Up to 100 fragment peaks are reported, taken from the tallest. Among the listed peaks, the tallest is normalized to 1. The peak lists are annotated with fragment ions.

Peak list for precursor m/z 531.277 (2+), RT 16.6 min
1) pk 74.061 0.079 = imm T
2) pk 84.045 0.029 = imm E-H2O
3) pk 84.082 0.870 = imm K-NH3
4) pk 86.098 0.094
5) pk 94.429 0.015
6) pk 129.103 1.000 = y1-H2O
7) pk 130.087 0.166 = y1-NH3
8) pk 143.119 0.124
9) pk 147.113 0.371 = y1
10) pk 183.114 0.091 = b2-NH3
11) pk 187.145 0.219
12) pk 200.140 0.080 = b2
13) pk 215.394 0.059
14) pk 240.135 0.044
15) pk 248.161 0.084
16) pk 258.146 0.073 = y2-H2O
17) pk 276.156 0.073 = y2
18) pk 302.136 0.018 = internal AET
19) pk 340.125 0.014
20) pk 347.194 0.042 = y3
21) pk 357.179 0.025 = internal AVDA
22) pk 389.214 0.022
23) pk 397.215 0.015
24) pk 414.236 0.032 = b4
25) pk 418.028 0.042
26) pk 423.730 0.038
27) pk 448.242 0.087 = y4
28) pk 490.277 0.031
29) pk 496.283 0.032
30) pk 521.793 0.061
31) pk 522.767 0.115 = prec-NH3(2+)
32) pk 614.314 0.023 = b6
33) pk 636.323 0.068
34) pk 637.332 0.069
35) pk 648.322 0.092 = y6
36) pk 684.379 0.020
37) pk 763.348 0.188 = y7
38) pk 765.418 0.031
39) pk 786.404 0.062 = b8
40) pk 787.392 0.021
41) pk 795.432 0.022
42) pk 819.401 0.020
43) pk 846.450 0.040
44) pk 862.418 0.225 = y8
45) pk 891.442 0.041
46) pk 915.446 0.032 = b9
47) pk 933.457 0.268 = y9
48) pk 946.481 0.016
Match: KAVDAETAEK
Probability: 0.99
Modifications: none; Chemical formula: C44H76N12O18; Monoisotopic mass: 1060.5401 Da; Intensity explained: 76%; Backbone bonds with an ion: 8 of 9; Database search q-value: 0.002; Precursor neutral mass: 1060.539 Da

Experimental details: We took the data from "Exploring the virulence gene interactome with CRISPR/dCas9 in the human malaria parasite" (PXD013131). Origin (species): Plasmodium falciparum 3D7. Sample conditions: strain: 3D7. Enzyme used for proteolysis: trypsin. Spectra from Q Exactive HF-X, fragmentation method HCD.